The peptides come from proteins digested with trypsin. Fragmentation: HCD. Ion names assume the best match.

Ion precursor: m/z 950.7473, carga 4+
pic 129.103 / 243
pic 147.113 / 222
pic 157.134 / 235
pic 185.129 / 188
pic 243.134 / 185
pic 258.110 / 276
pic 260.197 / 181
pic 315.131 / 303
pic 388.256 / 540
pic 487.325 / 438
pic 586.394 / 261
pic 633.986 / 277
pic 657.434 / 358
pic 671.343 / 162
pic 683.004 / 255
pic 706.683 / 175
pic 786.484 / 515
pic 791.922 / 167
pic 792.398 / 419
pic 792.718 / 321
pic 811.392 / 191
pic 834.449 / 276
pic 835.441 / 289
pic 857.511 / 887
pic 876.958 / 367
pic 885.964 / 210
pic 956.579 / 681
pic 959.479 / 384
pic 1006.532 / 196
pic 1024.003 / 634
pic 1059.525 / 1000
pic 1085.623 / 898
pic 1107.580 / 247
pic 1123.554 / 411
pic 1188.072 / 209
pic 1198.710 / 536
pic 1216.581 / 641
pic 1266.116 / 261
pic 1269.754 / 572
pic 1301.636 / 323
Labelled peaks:
1059.525,b20(2+)
1085.623,y11
857.511,y9
956.579,y10
1216.581,b23(2+)
1024.003,b19(2+)
1269.754,y13
388.256,y4
1198.710,y12
487.325,y5
1123.554,b21(2+)
959.479,b18(2+)
876.958,b17-18(2+)
657.434,y7
1301.636,b25(2+)
315.131,int. QEG
835.441,b16(2+)
834.449,b7
258.110,int. QE
586.394,y6
1266.116,b24(2+)
683.004,b19(3+)
1107.580,b10
129.103,y1-18
157.134,int. AI-28
147.113,y1
885.964,b17(2+)
1188.072,b22(2+)
1006.532,b9
811.392,b23(3+)
185.129,int. AI
243.134,int. IE
260.197,y2
706.683,b20(3+)
791.922,b15(2+)
Best hit: LIQHENVTATPHLGASTM[Oxidation]EAQEGVAIEVAEAVVGALK, 0.99
Modifications: oxidation on M18 | Molecular formula: C164H271N45O56S | Precursor error: +3.7 ppm | Explained intensity: 89% | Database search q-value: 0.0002